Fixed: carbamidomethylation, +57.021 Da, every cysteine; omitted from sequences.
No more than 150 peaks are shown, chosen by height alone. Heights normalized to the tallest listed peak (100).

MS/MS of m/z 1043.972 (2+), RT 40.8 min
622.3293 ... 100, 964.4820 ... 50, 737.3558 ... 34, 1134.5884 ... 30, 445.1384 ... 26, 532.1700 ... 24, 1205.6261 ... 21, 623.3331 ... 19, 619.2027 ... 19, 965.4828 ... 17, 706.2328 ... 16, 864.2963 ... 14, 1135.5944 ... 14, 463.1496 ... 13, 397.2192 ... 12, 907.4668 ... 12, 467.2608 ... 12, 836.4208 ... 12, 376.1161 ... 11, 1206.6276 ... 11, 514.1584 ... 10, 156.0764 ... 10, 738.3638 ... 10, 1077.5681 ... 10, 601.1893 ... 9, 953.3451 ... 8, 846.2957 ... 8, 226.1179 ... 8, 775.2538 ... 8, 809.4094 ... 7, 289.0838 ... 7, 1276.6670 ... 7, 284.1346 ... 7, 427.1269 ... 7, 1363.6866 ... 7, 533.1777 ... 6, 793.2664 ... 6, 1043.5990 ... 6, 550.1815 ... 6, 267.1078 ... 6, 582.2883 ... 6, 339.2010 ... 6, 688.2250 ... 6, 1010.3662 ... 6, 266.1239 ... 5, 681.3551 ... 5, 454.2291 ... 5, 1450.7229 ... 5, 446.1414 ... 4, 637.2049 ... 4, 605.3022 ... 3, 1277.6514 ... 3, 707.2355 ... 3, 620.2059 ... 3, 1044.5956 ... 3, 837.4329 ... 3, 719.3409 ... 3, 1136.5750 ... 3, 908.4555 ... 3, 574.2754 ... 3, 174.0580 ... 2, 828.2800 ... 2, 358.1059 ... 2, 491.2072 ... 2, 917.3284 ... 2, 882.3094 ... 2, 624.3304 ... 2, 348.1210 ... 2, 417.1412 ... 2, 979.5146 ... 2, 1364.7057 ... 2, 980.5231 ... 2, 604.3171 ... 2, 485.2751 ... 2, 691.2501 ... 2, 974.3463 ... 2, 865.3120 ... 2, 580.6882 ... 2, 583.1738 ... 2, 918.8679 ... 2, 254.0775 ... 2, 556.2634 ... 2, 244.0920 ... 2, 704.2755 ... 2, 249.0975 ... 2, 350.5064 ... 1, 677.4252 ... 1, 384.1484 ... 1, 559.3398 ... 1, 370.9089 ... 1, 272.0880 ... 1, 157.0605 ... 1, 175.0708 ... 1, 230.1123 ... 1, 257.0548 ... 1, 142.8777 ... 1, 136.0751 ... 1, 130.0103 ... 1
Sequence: (ac)-MDSSSSSSAAGLGAVDPQLQH (99%)
PTMs: acetylation on the N-terminus
Source protein: Mitochondrial import inner membrane translocase subunit Tim8 A (TIMM8A, O60220)
Taxon: Homo sapiens
Residues whose order the peaks leave open: P17-Q18
Peak identities: 156.08 y1, 284.13 y2, 397.22 y3, 622.33 y5, 737.36 y6, 836.42 y7, 907.47 y8, 964.48 y9, 1077.57 y10, 1134.59 y11, 1205.63 y12, 1276.67 y13, 1363.69 y14, 1450.72 y15, 174.06 b1, 289.08 b2, 376.12 b3, 463.15 b4, 550.18 b5, 637.20 b6, 882.31 b9, 953.35 b10, 1010.37 b11, 266.12 y2-H2O, 267.11 y2-NH3, 605.30 y5-NH3, 719.34 y6-H2O, 358.11 b3-H2O, 445.14 b4-H2O, 532.17 b5-H2O, 619.20 b6-H2O, 706.23 b7-H2O, 793.27 b8-H2O, 864.30 b9-H2O, 348.12 a3, 157.06 int(SS-H2O), 175.07 int(SS), 226.12 int(PQ), 230.11 int(SAA), 339.20 int(PQL), 454.23 int(DPQL), 467.26 int(PQLQ), 446.14 b4-H2O iso1, 533.18 b5-H2O iso1, 620.21 b6-H2O iso1, 623.33 y5 iso1, 707.24 b7-H2O iso1, 738.36 y6 iso1, 965.48 y9 iso1, 1135.59 y11 iso1, 1206.63 y12 iso1

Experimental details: Sample source (organism): Homo sapiens. Fragmentation technique: HCD.